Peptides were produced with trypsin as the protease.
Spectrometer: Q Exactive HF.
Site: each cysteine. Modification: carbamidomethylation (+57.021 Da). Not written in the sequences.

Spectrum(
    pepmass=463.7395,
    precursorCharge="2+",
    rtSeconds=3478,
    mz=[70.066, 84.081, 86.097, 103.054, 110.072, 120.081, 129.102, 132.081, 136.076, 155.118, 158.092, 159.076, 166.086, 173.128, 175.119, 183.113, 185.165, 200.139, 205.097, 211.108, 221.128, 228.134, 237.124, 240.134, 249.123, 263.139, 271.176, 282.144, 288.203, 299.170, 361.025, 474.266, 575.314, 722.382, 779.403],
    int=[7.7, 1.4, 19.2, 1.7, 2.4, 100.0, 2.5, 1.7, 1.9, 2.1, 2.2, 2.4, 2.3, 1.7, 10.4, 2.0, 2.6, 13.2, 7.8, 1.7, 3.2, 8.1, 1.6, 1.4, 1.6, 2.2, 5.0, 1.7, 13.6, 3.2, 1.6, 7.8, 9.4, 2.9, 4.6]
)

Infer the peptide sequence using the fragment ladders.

For precursor m/z 463.7395 and charge 2+: neutral mass 925.464 Da.

Reading the y ions from the C-terminus, with water plus a proton (19.018) as the start:
y1 175.119: +156.101 = R
y2 288.203: +113.084 = L/I
y? 474.266: +186.063 = a gap that fits W, or A + D, or E + G (order open)
y? 575.314: +101.048 = T
y? 722.382: +147.068 = F
y? 779.403: +57.021 = G
From the final y ion to the whole peptide (MH+): 147.07 = F

The steps fix FGFT<gap 186.063>LR, where a mass stands for residues that they leave open. Any L could be I.

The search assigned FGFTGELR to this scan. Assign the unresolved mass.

186.063 Da is GE, whose residues add up to 186.064.
The peptide's calculated mass is 925.466 Da.

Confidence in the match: 0.99
Fragment matches:
  175.119 y1
  288.203 y2
  474.266 y4
  575.314 y5
  722.382 y6
  779.403 y7
  205.097 b2
  158.092 y1-NH3
  271.176 y2-NH3
  159.076 internal TG
  221.128 internal FT-CO
  249.123 internal FT
  86.097 Imm-L/I
  120.081 Imm-F